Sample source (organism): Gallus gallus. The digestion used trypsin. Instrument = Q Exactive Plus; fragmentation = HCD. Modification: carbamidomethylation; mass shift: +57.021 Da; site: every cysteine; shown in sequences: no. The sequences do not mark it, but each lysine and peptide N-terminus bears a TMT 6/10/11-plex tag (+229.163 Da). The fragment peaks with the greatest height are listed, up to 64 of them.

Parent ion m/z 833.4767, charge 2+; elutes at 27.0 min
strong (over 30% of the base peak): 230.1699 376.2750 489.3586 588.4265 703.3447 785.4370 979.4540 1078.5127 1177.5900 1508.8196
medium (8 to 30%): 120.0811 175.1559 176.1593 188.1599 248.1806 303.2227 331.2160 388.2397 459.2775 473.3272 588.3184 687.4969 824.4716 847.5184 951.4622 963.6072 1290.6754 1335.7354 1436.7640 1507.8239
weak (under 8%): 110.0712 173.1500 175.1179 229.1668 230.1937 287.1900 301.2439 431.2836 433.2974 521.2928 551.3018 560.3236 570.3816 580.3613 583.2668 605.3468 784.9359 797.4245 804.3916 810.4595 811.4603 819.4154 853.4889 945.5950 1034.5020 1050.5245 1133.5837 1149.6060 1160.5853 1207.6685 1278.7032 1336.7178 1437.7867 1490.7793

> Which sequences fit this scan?
  TGAEN[Deamidated]EFVVLK	firm

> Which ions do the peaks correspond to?
376.28: y(1) +K; 489.36: y(2) +L; 588.43: y(3) +V; 687.50: y(4) +V; 963.61: y(6) +EF; 1207.67: y(8) +EN[Deamidated]; 1278.70: y(9) +A; 1335.74: y(10) +G; 331.22: b(1) +T; 388.24: b(2) +G; 459.28: b(3) +A; 588.32: b(4) +E; 703.34: b(5) +N[Deamidated]; 979.45: b(7) +EF; 1078.51: b(8) +V; 1177.59: b(9) +V; 1290.68: b(10) +L; 945.60: y(6)-H2O; 303.22: a(1); 431.28: a(3); 560.32: a(4); 951.46: a(7); 1050.52: a(8); 824.47: parent-H2O++; 120.08: imm. F; 230.17: whole tag

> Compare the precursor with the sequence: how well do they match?
The deviation from the calculated m/z of 833.4768 is -0.1 ppm.

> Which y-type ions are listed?
y1, y2, y3, y4, y6, y8, y9 and y10.